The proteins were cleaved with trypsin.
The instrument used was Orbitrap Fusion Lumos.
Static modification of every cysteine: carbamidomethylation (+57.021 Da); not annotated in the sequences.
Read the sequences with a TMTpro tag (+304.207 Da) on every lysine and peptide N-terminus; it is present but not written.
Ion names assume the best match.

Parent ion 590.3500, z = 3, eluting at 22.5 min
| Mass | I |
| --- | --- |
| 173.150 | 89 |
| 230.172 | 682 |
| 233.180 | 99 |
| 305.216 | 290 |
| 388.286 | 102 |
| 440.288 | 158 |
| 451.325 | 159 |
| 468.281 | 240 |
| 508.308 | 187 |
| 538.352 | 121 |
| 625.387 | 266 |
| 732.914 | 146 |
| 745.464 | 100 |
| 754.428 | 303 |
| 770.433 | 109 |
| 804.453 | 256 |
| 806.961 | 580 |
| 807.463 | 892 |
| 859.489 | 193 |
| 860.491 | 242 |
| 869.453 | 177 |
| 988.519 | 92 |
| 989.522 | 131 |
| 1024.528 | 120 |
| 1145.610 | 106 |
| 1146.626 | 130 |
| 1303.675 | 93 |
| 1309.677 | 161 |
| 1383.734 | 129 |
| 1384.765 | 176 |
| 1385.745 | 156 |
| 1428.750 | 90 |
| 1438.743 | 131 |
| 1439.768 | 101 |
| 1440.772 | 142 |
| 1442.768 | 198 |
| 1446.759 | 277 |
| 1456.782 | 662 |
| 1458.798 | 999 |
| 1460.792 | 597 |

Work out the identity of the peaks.
y1 = 451.325, y2 = 538.352, y3 = 625.387, y4 = 754.428, y5 = 869.453, b1 = 468.281, b3++ = 508.308, a1 = 440.288, cleaved tag = 305.216

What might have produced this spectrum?
YKDESSK
Posterior probability: 0.99
Alternative assignments: none close

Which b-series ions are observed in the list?
b1 and b3.

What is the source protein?
ELKS/Rab6-interacting/CAST family member 1 (Erc1, Q99MI1), residues 747 to 753.